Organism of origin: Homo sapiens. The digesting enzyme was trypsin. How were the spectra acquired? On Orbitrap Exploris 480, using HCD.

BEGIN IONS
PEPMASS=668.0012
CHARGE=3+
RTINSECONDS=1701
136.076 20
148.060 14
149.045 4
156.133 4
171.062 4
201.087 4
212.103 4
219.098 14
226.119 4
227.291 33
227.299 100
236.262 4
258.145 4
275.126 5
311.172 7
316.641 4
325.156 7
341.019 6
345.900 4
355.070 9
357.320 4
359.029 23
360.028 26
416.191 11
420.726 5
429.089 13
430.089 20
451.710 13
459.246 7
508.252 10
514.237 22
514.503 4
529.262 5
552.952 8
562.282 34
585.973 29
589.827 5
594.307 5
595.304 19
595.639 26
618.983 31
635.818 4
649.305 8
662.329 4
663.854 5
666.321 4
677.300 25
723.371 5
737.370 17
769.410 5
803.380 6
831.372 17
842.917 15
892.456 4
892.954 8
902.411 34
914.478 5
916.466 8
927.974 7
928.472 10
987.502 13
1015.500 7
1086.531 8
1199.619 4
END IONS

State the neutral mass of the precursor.
From (m/z − 1.00728) × 3 we get 2000.982 Da.

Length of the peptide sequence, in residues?
It contains 18 residues.

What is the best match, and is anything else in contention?
RDQNYPGAIAIHHPNVAE [0.99]

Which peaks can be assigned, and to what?
148.060	y1
219.098	y2
529.262	y5
666.321	y6
803.380	y7
916.466	y8
987.502	y9
514.237	b4
677.300	b5
831.372	b7
416.191	b7++
902.411	b8
451.710	b8++
1015.500	b9
508.252	b9++
1086.531	b10
1199.619	b11
737.370	b13++
842.917	b15++
892.456	b16++
927.974	b17++
201.087	y2-H2O
649.305	a5
662.329	parent-NH3+++
226.119	int. PGA
311.172	int. PNV
459.246	int. AIHH
136.076	Imm-Y
892.954	b16++ 13C
928.472	b17++ 13C

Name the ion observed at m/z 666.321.
That's y6 at m/z 666.321, in other words the last 6 residues (HPNVAE), charge 1+.

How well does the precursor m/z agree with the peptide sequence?
We calculate m/z 668.0012, so the error is 0.0 ppm.

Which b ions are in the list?
b4, b5, b7, b8, b9, b10, b11, b13, b15, b16 and b17.